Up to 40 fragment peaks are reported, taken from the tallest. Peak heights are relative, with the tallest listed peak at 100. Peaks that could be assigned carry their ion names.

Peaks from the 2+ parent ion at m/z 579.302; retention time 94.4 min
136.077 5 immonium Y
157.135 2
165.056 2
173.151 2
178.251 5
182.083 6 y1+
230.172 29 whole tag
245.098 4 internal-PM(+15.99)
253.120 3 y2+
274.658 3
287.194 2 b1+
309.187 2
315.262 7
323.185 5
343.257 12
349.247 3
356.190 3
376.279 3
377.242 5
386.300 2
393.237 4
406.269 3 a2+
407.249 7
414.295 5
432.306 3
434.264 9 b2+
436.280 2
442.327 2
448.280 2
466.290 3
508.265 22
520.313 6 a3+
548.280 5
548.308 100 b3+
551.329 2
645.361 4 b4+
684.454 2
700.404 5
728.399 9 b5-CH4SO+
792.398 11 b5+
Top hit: (+229.16)-GFNPM(+15.99)LAY
Certainty: 99%
PTMs: a TMT 6/10/11-plex tag on the N-terminus and oxidation on M5
Chemical formula: C51[13C]4H81N10[15N]O14S
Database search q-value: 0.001
Protein's organism: Desulfitobacterium hafniense
Specificity: one end was not made by the enzyme
Residues the ladder does not order: none

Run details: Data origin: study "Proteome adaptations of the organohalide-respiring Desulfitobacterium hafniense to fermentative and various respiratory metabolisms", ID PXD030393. The sample derives from Desulfitobacterium hafniense DCB-2. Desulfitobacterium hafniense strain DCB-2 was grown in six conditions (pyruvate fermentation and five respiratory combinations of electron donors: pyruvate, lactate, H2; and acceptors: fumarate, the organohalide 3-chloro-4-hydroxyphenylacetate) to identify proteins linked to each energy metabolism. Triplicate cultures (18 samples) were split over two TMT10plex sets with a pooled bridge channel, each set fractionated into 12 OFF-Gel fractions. The sample: strain: DCB-2; material: cells; extract: OFF-Gel peptide fraction; fraction: 07. Digested with trypsin. Mass spectrometer Orbitrap Fusion Lumos, fragmentation HCD.